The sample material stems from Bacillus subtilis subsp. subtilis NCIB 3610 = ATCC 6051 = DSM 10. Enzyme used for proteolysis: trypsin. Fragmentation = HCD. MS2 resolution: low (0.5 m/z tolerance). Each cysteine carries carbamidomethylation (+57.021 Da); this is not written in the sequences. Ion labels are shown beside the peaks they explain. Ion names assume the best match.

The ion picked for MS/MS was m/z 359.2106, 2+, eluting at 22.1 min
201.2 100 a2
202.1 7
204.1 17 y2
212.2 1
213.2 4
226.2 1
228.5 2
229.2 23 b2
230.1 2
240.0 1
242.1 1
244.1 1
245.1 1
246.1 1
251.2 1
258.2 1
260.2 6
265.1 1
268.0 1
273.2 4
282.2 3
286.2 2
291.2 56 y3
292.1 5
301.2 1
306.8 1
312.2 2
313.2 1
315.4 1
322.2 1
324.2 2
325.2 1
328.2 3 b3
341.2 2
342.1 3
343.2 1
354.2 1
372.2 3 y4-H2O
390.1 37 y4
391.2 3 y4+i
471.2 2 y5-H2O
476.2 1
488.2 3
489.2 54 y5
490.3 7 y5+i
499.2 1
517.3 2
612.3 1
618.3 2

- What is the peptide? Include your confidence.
  - DLVVSGK (prob. 98%)

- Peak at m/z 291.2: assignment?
  The peak at m/z 291.2 is the ion y3, which here means the last 3 residues (SGK), charge 1+.

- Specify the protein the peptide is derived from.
  Putative efflux system component YknX (yknX, O31710), residues 218 to 224.